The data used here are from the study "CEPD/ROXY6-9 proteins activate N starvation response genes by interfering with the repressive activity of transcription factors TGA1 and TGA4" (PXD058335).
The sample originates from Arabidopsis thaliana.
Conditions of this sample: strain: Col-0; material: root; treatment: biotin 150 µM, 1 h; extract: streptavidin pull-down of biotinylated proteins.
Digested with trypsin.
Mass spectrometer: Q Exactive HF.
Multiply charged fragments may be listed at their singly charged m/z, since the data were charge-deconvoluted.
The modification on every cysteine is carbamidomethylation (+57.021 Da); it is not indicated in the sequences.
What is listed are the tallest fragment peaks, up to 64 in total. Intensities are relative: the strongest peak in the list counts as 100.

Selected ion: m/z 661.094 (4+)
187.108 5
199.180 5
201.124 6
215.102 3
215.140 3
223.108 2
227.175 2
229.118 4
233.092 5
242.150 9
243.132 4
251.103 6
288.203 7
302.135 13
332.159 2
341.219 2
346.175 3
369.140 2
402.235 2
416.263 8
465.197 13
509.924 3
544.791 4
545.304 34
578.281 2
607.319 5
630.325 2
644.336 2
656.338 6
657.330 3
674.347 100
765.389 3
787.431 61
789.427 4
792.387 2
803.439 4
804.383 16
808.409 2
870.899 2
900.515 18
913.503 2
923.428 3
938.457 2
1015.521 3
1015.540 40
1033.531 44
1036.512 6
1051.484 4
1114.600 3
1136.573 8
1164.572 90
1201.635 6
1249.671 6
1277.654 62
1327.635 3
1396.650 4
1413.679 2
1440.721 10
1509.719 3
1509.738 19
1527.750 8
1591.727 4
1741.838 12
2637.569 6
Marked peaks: 288.20 -> y2 +IR, 416.26 -> y3 +Q, 545.30 -> y4 +E, 674.35 -> y5 +E, 787.43 -> y6 +I, 900.52 -> y7 +L, 1015.54 -> y8 +D, 1114.60 -> y9 +V, 1201.64 -> y10 +S, 242.15 -> b2 +IQ, 341.22 -> b3 +V, 607.32 -> b5 +EH, 803.44 -> b7 +PV, 1033.53 -> b9 +TE, 1164.57 -> b10 +M, 1277.65 -> b11 +I, 1440.72 -> b12 +Y, 1527.75 -> b13 +S, 1741.84 -> b15 +VD, 656.34 -> y5-H2O, 1015.52 -> b9-H2O, 630.33 -> b11-H2O 2+, 1509.74 -> b13-H2O, 1136.57 -> a10, 187.11 -> int SV, 199.18 -> int LI-CO, 201.12 -> int VT, 215.10 -> int VD, 215.14 -> int IE-CO, 223.11 -> int YS-CO, 227.18 -> int LI, 229.12 -> int VE, 233.09 -> int YS-H2O, 243.13 -> int IE, 251.10 -> int YS, 302.14 -> int SVD, 465.20 -> int YSVD
Shortlist:
- IQVEHPVTEMIYSVDLIEEQIR (confidence 99%)
Mods: none
Chemical formula: C117H189N29O38S
Theoretical neutral mass: 2640.3469 Da
Residues whose order the peaks leave open: I1-Q2, E4-H5, P6-V7, T8-E9, I21-R22